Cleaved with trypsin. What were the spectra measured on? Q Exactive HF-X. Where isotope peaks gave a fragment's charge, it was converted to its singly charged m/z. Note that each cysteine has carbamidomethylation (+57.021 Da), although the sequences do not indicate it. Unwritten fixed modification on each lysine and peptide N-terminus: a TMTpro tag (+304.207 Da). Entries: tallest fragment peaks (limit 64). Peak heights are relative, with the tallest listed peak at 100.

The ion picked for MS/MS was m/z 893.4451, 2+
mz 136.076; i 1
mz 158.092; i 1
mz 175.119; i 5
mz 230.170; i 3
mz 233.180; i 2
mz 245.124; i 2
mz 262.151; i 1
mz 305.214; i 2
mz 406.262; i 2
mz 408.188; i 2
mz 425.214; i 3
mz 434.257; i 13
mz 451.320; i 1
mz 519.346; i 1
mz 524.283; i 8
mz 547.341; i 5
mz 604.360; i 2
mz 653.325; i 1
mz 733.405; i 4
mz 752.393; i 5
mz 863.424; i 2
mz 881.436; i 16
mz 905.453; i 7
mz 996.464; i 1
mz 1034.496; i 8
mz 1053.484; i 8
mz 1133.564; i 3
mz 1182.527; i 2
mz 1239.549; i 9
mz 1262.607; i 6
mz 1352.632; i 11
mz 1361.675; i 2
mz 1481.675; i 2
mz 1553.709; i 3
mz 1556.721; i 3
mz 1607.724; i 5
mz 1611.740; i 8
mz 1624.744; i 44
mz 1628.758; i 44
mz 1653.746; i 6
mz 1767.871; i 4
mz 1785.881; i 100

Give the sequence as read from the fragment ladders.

From precursor m/z 893.4451 and charge 2+, the neutral mass comes to 1784.876 Da.

Stepping through the y ions from the C-terminus, beginning from water plus a proton (19.018):
y1 175.119: +156.101 = R
y2 262.151: +87.032 = S
y3 425.214: +163.063 = Y
y4 524.283: +99.069 = V
y5 653.325: +129.042 = E
y6 752.393: +99.068 = V
y7 881.436: +129.043 = E
y8 996.464: +115.028 = D
y9 1053.484: +57.020 = G
y10 1182.527: +129.043 = E
y11 1239.549: +57.022 = G
y12 1352.632: +113.083 = L/I
From the last y ion to the whole peptide (MH+): 433.25 = E with the terminal +304.21

b series, read from the N-terminus, starting from a proton (1.007):
b1 434.257: +433.250 = E with the terminal +304.21
b2 547.341: +113.084 = L/I
b3 604.360: +57.019 = G
b4 733.405: +129.045 = E
b6 905.453: +172.048 = a gap (could be D + G, in either order)
b7 1034.496: +129.043 = E
b8 1133.564: +99.068 = V
b9 1262.607: +129.043 = E
b10 1361.675: +99.068 = V
Step from the last b ion to MH+ less water: 406.20 = an unassigned stretch

Matched to EIGEGDEVEVYSR, 1784.875 Da calc. The ladders do not distinguish L from I.

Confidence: 99%
Identified fragments:
175.119 y1
262.151 y2
425.214 y3
524.283 y4
653.325 y5
752.393 y6
881.436 y7
996.464 y8
1053.484 y9
1182.527 y10
1239.549 y11
1352.632 y12
434.257 b1
547.341 b2
604.360 b3
733.405 b4
905.453 b6
1034.496 b7
1133.564 b8
1262.607 b9
1361.675 b10
158.092 y1-17
245.124 y2-17
408.188 y3-17
863.424 y7-18
406.262 a1
519.346 a2
1785.881 p
136.076 imm. Y
305.214 cleaved tag